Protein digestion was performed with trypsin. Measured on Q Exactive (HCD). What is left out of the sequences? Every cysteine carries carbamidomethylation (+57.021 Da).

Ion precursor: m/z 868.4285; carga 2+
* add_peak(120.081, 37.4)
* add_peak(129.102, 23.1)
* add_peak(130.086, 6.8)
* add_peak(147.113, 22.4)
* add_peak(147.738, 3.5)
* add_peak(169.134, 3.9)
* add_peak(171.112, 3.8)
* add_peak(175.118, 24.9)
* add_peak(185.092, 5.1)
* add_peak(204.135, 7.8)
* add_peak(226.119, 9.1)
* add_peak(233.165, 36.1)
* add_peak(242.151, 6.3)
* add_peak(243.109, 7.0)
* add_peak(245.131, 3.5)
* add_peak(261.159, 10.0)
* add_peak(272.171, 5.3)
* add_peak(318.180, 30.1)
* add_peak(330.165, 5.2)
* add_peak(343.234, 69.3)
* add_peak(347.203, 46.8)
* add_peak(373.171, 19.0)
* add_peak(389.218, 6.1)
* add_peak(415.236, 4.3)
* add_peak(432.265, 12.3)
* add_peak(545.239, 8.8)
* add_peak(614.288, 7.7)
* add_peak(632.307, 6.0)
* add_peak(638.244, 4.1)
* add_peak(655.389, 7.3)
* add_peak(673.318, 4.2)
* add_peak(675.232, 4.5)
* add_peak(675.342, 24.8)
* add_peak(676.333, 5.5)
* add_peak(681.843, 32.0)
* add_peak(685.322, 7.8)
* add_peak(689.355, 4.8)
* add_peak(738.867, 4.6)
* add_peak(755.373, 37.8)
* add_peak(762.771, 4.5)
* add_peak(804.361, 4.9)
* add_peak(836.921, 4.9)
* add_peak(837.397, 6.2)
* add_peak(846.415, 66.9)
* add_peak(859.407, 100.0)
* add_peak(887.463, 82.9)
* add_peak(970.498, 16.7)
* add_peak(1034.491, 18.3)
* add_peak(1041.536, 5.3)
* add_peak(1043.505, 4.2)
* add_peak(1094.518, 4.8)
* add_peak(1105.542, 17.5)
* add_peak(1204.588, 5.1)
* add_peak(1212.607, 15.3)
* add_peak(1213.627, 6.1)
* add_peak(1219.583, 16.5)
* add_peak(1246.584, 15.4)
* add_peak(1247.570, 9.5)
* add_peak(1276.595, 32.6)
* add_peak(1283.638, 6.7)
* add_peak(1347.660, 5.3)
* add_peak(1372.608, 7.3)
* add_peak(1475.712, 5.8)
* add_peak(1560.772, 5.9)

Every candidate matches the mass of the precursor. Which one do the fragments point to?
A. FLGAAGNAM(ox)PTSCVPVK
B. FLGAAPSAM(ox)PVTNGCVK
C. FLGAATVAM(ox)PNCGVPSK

It's A: FLGAAGNAM(ox)PTSCVPVK. For the b and y ions, the match counts are 13 for A, 7 for B and 7 for C.

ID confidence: 0.99
Peak labels: 120.08 [immonium F] | 129.10 [y_1-H2O] | 130.09 [y_1-NH3] | 147.11 [y_1] | 171.11 [int(LG)] | 233.17 [a_2] | 242.15 [int(LGA)] | 243.11 [int(AGN)] | 261.16 [b_2] | 318.18 [b_3] | 343.23 [y_3] | 389.22 [b_4] | 545.24 [int(PTSCV)] | 614.29 [b_7-NH3] | 685.32 [b_8-NH3] | 689.36 [y_6] | 859.41 [prec-H2O^2] | 887.46 [y_8] | 970.50 [y_9-CH4SO] | 1034.49 [y_9] | 1041.54 [y_10-CH4SO] | 1105.54 [y_10] | 1212.61 [y_12-CH4SO] | 1219.58 [y_11] | 1276.60 [y_12] | 1283.64 [y_13-CH4SO] | 1347.66 [y_13] | 1475.71 [y_15]